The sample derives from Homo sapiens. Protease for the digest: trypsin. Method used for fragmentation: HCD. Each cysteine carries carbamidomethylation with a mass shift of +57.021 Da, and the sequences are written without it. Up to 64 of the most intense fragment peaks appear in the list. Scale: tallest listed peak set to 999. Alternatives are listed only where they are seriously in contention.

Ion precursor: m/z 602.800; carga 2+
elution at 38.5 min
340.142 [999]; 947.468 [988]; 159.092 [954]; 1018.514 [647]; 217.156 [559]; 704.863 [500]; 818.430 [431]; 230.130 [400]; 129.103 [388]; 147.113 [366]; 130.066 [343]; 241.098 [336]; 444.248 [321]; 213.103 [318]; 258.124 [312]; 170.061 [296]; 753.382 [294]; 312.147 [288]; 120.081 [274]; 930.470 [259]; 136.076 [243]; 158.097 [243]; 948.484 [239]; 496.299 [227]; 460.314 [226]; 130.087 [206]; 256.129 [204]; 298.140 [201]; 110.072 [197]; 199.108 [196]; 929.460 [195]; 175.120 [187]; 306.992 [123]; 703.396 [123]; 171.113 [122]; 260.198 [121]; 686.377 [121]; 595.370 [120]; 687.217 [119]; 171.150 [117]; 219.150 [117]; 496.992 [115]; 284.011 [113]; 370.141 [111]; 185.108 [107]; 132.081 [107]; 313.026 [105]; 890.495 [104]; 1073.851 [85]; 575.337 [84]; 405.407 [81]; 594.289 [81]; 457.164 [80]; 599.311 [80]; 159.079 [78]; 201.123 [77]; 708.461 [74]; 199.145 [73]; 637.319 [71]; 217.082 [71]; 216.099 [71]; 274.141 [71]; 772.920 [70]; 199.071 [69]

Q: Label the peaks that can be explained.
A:
y1 +K	147.11
y2 +L	260.20
y4 +SL	460.31
y5 +N[+0.9840]	575.34
y6 +Q	703.40
y7 +D	818.43
y8 +E	947.47
y9 +A	1018.51
b2 +WA	258.12
y1-H2O	129.10
y1-NH3	130.09
y6-NH3	686.38
y8-H2O	929.46
a2	230.13
prec-NH3++	594.29
immonium W	159.09

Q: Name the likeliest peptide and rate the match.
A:
  WAEDQN[+0.9840]SLLK - 98%

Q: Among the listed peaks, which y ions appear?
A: y1, y2, y4, y5, y6, y7, y8 and y9.

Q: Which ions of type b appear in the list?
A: b2.

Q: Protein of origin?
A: RanBP2-like and GRIP domain-containing protein 3 (RGPD3, A6NKT7), residues 804 to 813; number of other genes with the same peptide: 2.

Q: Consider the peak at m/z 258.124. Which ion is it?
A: What appears at m/z 258.124 is b2, namely the first 2 residues (WA), charge 1+.